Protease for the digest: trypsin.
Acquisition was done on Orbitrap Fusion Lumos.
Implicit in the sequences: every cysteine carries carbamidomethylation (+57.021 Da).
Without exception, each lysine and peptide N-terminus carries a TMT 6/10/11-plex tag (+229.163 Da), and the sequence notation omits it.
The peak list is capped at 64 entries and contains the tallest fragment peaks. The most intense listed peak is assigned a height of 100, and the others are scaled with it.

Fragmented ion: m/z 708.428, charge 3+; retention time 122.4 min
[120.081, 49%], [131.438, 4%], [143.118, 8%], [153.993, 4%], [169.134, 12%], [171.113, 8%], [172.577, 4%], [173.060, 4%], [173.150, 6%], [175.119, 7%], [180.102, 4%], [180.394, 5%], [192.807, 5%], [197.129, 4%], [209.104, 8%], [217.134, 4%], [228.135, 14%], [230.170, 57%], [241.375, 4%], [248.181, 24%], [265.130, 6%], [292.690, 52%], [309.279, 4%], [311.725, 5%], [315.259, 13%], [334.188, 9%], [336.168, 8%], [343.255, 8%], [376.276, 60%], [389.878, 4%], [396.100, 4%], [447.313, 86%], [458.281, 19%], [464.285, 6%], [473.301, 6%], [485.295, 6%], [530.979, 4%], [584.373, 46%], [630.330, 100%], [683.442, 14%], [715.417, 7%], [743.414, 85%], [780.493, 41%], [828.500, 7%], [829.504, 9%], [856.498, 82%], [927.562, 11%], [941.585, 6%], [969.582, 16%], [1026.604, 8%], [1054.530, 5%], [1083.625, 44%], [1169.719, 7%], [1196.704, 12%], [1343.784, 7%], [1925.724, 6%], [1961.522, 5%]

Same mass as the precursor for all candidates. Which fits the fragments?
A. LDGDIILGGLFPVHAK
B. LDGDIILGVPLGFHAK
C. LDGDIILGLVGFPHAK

A; LDGDIILGGLFPVHAK.

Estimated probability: 99%
Ion assignments: imm(F) (120.08) | internal LG-CO (143.12) | internal PV-CO (169.13) | internal LG (171.11) | internal PV (197.13) | internal HA (209.10) | internal LGG (228.14) | cleaved tag (230.17) | y3++ (292.69) | a1 (315.26) | internal PVH (334.19) | b1 (343.26) | y1 (376.28) | y2 (447.31) | b2 (458.28) | y6++ (464.29) | y3 (584.37) | b4 (630.33) | y4 (683.44) | a5 (715.42) | b5 (743.41) | y5 (780.49) | a6 (828.50) | b6 (856.50) | y6 (927.56) | a7 (941.59) | b7 (969.58) | b8 (1026.60) | b9 (1083.63) | b10 (1196.70) | b11 (1343.78)